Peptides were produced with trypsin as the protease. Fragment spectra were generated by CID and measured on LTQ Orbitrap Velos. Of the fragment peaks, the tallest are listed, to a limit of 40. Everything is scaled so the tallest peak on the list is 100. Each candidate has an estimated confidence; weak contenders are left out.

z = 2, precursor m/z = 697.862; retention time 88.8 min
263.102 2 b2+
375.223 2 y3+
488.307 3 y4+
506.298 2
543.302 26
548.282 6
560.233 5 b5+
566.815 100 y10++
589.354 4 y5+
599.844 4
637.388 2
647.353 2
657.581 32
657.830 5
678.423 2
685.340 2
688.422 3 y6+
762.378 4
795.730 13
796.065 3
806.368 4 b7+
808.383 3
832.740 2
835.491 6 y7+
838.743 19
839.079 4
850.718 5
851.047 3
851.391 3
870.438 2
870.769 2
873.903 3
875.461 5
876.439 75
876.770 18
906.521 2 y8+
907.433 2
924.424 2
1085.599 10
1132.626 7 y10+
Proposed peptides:
* FDPEAFVTIVEK (confidence 99%)
Modifications: none; Elemental formula: C66H99N13O20; Calculated monoisotopic mass: 1393.7129 Da; Intensity explained: 35%; Bonds covered: 7 of 11; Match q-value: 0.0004; Precursor neutral mass: 1393.709 Da; Order taken from the database: F1-D2, P3-E4, V10-K12